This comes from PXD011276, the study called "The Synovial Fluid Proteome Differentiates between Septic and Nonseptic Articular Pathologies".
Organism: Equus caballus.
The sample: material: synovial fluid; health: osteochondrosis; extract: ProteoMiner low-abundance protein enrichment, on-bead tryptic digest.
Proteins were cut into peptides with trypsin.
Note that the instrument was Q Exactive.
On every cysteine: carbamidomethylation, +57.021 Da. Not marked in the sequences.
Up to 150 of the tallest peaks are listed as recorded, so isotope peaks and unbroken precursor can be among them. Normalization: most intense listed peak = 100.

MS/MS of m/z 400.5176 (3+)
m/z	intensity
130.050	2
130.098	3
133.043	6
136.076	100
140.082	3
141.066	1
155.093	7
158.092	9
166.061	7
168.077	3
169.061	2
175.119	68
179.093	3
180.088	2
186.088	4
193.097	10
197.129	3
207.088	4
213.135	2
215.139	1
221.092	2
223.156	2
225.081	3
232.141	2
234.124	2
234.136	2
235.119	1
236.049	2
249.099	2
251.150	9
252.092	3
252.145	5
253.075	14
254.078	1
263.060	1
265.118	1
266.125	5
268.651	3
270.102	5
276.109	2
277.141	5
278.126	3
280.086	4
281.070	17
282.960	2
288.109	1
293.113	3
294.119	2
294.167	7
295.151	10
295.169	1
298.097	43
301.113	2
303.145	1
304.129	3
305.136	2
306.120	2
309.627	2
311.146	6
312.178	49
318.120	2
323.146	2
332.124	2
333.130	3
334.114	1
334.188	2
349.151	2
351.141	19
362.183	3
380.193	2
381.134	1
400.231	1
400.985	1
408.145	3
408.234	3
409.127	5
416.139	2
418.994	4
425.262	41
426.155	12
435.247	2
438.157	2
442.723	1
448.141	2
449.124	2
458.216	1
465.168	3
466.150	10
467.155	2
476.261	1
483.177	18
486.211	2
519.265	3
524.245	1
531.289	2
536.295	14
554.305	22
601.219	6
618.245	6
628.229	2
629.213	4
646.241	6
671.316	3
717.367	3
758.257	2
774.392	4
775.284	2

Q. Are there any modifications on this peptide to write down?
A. Negative.

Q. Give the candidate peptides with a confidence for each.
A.
  CHQGYELHR, probability 0.99

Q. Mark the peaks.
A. [(175.119, "y(1)"), (312.178, "y(2)"), (425.262, "y(3)"), (213.135, "y(3)^2+"), (554.305, "y(4)"), (717.367, "y(5)"), (774.392, "y(6)"), (298.097, "b(2)"), (426.155, "b(3)"), (483.177, "b(4)"), (646.241, "b(5)"), (775.284, "b(6)"), (158.092, "y(1)-NH3"), (294.167, "y(2)-H2O"), (295.151, "y(2)-NH3"), (408.234, "y(3)-NH3"), (536.295, "y(4)-H2O"), (268.651, "y(4)-H2O^2+"), (442.723, "y(7)-H2O^2+"), (280.086, "b(2)-H2O"), (408.145, "b(3)-H2O"), (409.127, "b(3)-NH3"), (465.168, "b(4)-H2O"), (466.150, "b(4)-NH3"), (628.229, "b(5)-H2O"), (629.213, "b(5)-NH3"), (758.257, "b(6)-NH3"), (133.043, "a(1)"), (270.102, "a(2)"), (618.245, "a(5)"), (186.088, "int(QG)"), (193.097, "int(GY-CO)"), (221.092, "int(GY)"), (223.156, "int(LH-CO)"), (251.150, "int(LH)"), (265.118, "int(YE-CO)"), (266.125, "int(HQ)"), (293.113, "int(YE)"), (323.146, "int(HQG)"), (349.151, "int(QGY)"), (362.183, "int(ELH-H2O)"), (380.193, "int(ELH)"), (486.211, "int(HQGY)"), (136.076, "imm Y"), (295.169, "y(2)-H2O isotope"), (467.155, "b(4)-NH3 isotope")]

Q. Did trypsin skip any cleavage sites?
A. Zero.